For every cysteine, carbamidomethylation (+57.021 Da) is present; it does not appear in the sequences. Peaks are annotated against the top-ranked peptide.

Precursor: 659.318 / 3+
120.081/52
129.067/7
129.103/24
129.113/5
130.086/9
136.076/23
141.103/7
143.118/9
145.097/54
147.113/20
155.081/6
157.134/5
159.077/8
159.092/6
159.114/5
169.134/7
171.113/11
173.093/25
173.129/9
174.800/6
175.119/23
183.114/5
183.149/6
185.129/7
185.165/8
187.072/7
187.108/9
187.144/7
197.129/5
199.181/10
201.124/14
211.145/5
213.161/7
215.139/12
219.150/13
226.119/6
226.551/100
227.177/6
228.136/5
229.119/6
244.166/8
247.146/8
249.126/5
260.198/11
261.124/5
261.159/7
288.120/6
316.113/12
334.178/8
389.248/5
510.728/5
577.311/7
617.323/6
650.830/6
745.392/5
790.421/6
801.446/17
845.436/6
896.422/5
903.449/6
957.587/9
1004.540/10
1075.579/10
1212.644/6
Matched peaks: 147.113 (y1), 260.198 (y2), 1004.540 (y9), 1075.579 (y10), 1212.644 (y11), 173.093 (b2), 288.120 (b3), 129.103 (y1-H2O), 130.086 (y1-NH3), 155.081 (b2-H2O), 145.097 (a2), 316.113 (int(ADE)), 120.081 (F immonium)
Putative peptide: TADEAFEHASNILGMEIK, strong, 90%
Elemental formula: C85H134N22O30S | Theoretical neutral mass: 1974.9357 Da | Intensity explained: 33% | Neutral mass: 1974.932 Da | Stretches of unproven order: T1-A2, E4-E7, S10-E16

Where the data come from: Sample details: material: tomb wall material. Digestion of the proteins employed trypsin. These spectra were measured on Orbitrap Exploris 480.